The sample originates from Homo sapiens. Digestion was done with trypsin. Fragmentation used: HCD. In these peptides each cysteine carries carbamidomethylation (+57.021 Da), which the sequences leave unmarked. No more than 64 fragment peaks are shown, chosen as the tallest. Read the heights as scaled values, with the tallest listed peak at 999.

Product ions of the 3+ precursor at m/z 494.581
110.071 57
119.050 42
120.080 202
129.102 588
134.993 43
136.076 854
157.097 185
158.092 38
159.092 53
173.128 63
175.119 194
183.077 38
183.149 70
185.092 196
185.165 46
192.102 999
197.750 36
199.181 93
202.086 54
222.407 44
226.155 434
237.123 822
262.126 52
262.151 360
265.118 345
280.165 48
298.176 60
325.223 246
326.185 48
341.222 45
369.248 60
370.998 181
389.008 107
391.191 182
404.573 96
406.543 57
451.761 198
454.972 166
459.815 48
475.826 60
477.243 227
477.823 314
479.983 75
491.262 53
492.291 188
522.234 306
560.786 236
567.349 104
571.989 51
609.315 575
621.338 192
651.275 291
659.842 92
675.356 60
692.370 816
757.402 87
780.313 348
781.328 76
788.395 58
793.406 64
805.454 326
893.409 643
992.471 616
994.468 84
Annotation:
136.076	imm Y
237.123	a2
893.409	y7
992.471	y8
609.315	y10++
226.155	int PK
262.151	y2
780.313	y6
265.118	b2
522.234	y4
651.275	y5
325.223	int PKV
560.786	y9++
175.119	y1
391.191	y3
567.349	int PKVLE
659.842	y11++
406.543	y10+++
158.092	y1-NH3
Match: YTPKVLEEMESR
ID confidence: 0.99
Calculated monoisotopic mass: 1480.7232 Da
Matched intensity: 50%
Cleavages seen: 11 of 11
Protein match: Protein lin-7 homolog C (LIN7C, Q9NUP9)
Position in protein: 173-184
Neutral mass: 1480.721 Da
Order taken from the database: none